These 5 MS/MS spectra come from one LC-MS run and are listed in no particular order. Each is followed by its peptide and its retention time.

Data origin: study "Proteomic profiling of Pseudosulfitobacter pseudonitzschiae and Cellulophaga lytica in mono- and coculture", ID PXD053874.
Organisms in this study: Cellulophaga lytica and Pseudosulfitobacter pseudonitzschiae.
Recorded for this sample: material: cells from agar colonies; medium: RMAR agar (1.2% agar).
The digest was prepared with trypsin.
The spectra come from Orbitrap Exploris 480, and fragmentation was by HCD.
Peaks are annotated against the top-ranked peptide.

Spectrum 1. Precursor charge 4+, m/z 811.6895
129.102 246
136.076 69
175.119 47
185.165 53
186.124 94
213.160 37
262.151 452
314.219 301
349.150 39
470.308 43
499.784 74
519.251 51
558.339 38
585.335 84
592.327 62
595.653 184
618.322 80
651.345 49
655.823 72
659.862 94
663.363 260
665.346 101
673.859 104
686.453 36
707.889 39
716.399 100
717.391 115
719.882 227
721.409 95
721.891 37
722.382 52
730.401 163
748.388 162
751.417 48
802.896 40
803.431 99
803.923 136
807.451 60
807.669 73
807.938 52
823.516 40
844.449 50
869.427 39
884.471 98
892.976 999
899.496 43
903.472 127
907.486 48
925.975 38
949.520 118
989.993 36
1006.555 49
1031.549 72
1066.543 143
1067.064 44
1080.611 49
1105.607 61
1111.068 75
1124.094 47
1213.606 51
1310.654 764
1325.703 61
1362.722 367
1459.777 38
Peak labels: 175.119 = y1 +R, 686.453 = y6, 823.516 = y7 +H, 1080.611 = y9 +QE, 751.417 = y13++, 844.449 = y15++ +GE, 892.976 = y16++ +P, 595.653 = y16+++, 949.520 = y17++ +I, 470.308 = b4, 585.335 = b5 +N(deam), 899.496 = b8 +GKE, 499.784 = b9++ +V, 592.327 = b11++ +NA, 673.859 = b12++ +Y, 1459.777 = b13 +I, 730.401 = b13++, 884.471 = y16-NH3++, 665.346 = b12-NH3++, 721.891 = b13-NH3++, 349.150 = int. NAY, 136.076 = imm(Y)
Leading candidate: VRLTN(deam)GKEVNAYIPGEGHNLQEHSIVLVR - 0.98
Eluted at 27.8 min

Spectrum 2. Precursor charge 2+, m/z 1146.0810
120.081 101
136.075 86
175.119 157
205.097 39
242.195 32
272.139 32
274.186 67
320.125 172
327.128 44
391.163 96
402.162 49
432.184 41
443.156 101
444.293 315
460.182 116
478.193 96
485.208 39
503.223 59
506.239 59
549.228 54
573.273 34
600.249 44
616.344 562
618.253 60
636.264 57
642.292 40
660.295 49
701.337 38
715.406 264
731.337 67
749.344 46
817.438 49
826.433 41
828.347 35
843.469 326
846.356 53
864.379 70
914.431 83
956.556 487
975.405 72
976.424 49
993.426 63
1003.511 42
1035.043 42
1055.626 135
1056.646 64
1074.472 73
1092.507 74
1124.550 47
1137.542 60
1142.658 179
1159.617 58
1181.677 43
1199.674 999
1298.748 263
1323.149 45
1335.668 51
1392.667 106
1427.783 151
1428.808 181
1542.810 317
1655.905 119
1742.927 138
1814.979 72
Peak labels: 175.119 = y1 +R, 274.186 = y2 +V, 444.293 = y4 +GI, 616.344 = y6 +GD, 715.406 = y7 +V, 843.469 = y8 +Q, 956.556 = y9 +L, 1055.626 = y10 +V, 1142.658 = y11 +S, 1199.674 = y12 +G, 1298.748 = y13 +V, 1427.783 = y14 +E, 1542.810 = y15 +D, 1655.905 = y16 +L, 1742.927 = y17 +S, 205.097 = b2 +GF, 320.125 = b3 +D, 391.163 = b4 +A, 478.193 = b5 +S, 549.228 = b6 +A, 636.264 = b7 +S, 749.344 = b8 +L, 864.379 = b9 +D, 993.426 = b10 +E, 826.433 = y8-NH3, 1181.677 = y12-H2O, 1035.043 = y21-H2O++, 460.182 = b5-H2O, 618.253 = b7-H2O, 731.337 = b8-H2O, 846.356 = b9-H2O, 975.405 = b10-H2O, 1074.472 = b11-H2O, 120.081 = imm(F)
Leading candidate: GFDASASLDEVGSVLQVGDGIVR - 0.99
Eluted at 46.4 min

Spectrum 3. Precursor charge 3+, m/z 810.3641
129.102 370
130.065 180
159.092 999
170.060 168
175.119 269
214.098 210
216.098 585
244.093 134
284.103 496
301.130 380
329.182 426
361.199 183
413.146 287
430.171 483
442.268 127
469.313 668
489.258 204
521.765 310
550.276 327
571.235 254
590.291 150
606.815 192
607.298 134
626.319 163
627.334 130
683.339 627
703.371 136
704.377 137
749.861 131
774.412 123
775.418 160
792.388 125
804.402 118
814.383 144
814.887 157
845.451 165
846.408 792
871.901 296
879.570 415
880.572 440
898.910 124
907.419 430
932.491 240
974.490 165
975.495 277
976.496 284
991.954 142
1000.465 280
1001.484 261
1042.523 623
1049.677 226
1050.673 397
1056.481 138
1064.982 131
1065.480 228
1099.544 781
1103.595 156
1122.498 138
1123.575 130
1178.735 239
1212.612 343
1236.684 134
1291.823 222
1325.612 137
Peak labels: 175.119 = y1 +R, 361.199 = y2 +W, 489.258 = y3 +Q, 626.319 = y4 +H, 683.339 = y5 +G, 846.408 = y6 +Y, 1042.523 = y8 +PV, 521.765 = y8++, 1099.544 = y9 +G, 550.276 = y9++, 606.815 = y10++ +L, 749.861 = y13++ +NGD, 814.383 = y14++ +E, 871.901 = y15++ +D, 907.419 = y16++ +A, 1000.465 = y17++ +W, 1064.982 = y18++ +E, 301.130 = b2 +WN, 430.171 = b3 +E, 898.910 = y16-NH3++, 991.954 = y17-NH3++, 284.103 = b2-NH3, 413.146 = b3-NH3, 216.098 = int. NE-CO, 244.093 = int. NE, 159.092 = imm(W), 814.887 = y14++ iso1, 1065.480 = y18++ iso1
Leading candidate: WNEWADENGDLGPVYGHQWR - 0.99
Eluted at 32.9 min

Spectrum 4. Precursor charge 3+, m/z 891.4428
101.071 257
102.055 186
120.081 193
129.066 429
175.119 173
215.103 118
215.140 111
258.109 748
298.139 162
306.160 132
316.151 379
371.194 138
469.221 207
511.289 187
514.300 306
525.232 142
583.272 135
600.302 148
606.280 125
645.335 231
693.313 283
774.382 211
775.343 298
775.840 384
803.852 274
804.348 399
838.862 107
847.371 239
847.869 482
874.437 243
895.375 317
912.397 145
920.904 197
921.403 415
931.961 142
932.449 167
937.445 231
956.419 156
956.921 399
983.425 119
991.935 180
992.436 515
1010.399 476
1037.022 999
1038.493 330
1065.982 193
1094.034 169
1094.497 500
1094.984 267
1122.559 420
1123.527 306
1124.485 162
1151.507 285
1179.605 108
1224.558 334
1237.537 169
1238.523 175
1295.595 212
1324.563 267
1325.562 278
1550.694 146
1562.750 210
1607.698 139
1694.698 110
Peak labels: 175.119 = y1 +R, 514.300 = y4 +PLE, 645.335 = y5 +M, 774.382 = y6 +E, 937.445 = y7 +Y, 469.221 = y7++, 1038.493 = y8 +T, 1224.558 = y10 +GE, 1295.595 = y11 +A, 1562.750 = y14 +GPI, 874.437 = y16++ +GK, 931.961 = y17++ +D, 1037.022 = y19++ +PI, 1094.034 = y20++ +N, 1122.559 = y21++ +G, 215.103 = b2 +VD, 316.151 = b3 +T, 600.302 = b6 +LGN, 298.139 = b3-H2O, 583.272 = b6-NH3, 258.109 = int. AGE, 371.194 = int. IAGE, 511.289 = int. PIDGK, 102.055 = imm(E)
Leading candidate: VDTLGNPIDGKGPIAGETYEMPLER - 0.90
Eluted at 32.5 min

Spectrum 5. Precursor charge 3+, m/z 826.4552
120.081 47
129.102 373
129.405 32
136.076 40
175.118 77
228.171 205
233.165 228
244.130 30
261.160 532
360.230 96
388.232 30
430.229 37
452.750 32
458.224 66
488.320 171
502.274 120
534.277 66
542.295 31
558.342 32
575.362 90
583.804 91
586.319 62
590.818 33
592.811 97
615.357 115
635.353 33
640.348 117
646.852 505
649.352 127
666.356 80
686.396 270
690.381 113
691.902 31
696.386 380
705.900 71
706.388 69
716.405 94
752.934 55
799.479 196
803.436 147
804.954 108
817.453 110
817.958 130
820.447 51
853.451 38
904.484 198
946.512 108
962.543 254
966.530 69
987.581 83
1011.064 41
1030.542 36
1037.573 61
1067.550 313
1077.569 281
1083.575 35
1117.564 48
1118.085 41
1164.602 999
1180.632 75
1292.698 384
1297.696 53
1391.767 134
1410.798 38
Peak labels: 558.342 = y5, 716.405 = y7 +GT, 803.436 = y8 +S, 904.484 = y9 +T, 452.750 = y9++, 1067.550 = y10 +Y, 534.277 = y10++, 1180.632 = y11 +I, 590.818 = y11++, 946.512 = y18++, 244.130 = b2 +KD, 458.224 = b4 +DV, 586.319 = b5 +K, 1083.575 = b10, 542.295 = b10++, 592.811 = b11++ +T, 1297.696 = b12 +L, 649.352 = b12++, 1410.798 = b13 +I, 705.900 = b13++, 129.102 = y1-H2O, 666.356 = b6-NH3, 583.804 = b11-H2O++, 640.348 = b12-H2O++, 1030.542 = b20-H2O++, 430.229 = a4, 820.447 = p-H2O+++, 136.076 = imm(Y)
Leading candidate: KDDVKPTDLATLIYTSGTTGRPK - 0.90
Eluted at 30.3 min